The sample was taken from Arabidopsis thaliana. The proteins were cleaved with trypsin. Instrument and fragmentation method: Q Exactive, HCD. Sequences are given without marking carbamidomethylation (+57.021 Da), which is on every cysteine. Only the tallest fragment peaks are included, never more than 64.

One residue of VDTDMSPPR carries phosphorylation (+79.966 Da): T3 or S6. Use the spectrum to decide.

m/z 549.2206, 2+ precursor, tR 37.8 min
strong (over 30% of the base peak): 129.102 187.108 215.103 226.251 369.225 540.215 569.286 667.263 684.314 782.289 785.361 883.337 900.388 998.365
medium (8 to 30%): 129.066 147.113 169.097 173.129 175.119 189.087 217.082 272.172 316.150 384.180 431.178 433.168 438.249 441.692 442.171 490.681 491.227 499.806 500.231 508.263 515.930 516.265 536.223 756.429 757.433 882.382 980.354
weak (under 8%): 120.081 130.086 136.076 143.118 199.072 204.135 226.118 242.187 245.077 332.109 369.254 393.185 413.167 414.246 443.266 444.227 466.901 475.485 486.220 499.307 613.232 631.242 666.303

The modified residue is S6: VDTDMS(ph)PPR. The signal assigned to y4 at 536.223, y5 at 667.263 and y6 at 782.289 is compatible with S6 and not with T3.

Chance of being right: 0.99
Peak identities: b2 at 215.10 | y3 at 369.23 | y7 at 883.34 | y7-98 at 785.36 | y5-98 at 569.29 | y8 at 998.37 | a2 at 187.11 | precursor-18^2 at 540.22 | y8-98 at 900.39 | y6-98 at 684.31 | y5 at 667.26 | y6 at 782.29 | int(DT) at 217.08 | y7^2 at 442.17 | y8-18^2 at 490.68 | y4 at 536.22 | y4-98 at 438.25 | y2 at 272.17 | precursor-98^2 at 500.23 | b3 at 316.15 | y1 at 175.12 | y8-18 at 980.35 | b4 at 431.18 | int(DT-28) at 189.09 | y7-18^2 at 433.17 | int(DTD) at 332.11 | y7-98^2 at 393.19 | b4-18 at 413.17 | int(DT-18) at 199.07 | b6-98 at 631.24